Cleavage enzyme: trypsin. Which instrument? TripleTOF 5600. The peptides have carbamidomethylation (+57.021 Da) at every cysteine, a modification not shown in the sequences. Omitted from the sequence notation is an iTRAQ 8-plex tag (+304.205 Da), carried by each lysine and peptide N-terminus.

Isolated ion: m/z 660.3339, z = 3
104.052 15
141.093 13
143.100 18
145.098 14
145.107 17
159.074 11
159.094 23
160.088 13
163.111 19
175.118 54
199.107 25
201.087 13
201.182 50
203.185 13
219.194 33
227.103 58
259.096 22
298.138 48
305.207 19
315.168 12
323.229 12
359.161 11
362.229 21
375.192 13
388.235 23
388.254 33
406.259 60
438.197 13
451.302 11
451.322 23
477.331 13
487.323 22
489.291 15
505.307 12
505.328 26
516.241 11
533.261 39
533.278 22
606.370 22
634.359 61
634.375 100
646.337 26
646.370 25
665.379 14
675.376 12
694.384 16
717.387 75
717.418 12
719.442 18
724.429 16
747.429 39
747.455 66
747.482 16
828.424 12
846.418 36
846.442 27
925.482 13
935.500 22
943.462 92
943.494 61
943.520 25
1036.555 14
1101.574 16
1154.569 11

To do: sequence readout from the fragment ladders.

The precursor m/z of 660.3339 at charge 3+ translates to a neutral mass of 1977.980 Da.

For the y series, read from the C-terminus and start from water plus a proton (19.018):
y1 175.118: +156.100 = R
y3 375.192: +200.074 = maybe A + E; order not shown
y5 533.261: +158.069 = maybe A + S, or G + T; order not shown
y6 646.337: +113.076 = L/I
y7 717.387: +71.050 = A
y8 846.442: +129.055 = E
y9 943.494: +97.052 = P
y11 1101.574: +158.080 = maybe A + S, or G + T; order not shown
Delta (MH+ - last y): 877.41 = a stretch of undetermined residues

We read the b series from the N-terminus, starting from a proton (1.007):
b1 406.259: +405.252 = T with the terminal +304.21
b2 505.328: +99.069 = V
b3 634.375: +129.047 = E
b4 747.455: +113.080 = L/I
b6 935.500: +188.045 = maybe G + M; order not shown
b7 1036.555: +101.055 = T

Between the cleavages of b 747.455 and y 1101.574, by the precursor mass: 130.97 = M
Between the cleavages of b 935.500 and y 1101.574, by the precursor mass: 57.08 = G

Sequence with mass gaps: TVELMGTPEAL[gap 158.069][gap 200.074]R. Mass does not tell L from I, so L stands for either.

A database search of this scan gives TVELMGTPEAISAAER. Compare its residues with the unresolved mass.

158.069: SA, 158.069 by calculation
200.074: AE, 200.080 by calculation
The peptide's calculated mass is 1978.035 Da.

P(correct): 0.99
Annotated peaks: 175.12 y1, 375.19 y3, 533.26 y5, 646.34 y6, 717.39 y7, 846.44 y8, 943.49 y9, 1101.57 y11, 406.26 b1, 505.33 b2, 634.38 b3, 747.46 b4, 935.50 b6, 1036.56 b7, 516.24 y5-NH3, 315.17 y6-NH3^2, 828.42 y8-H2O, 925.48 y9-H2O, 487.32 b2-H2O, 477.33 a2, 606.37 a3, 159.07 internal GT, 199.11 internal TP, 201.09 internal EA, 227.10 internal PE, 298.14 internal PEA, 359.16 internal SAAE, 104.05 M immonium, 305.21 tag ion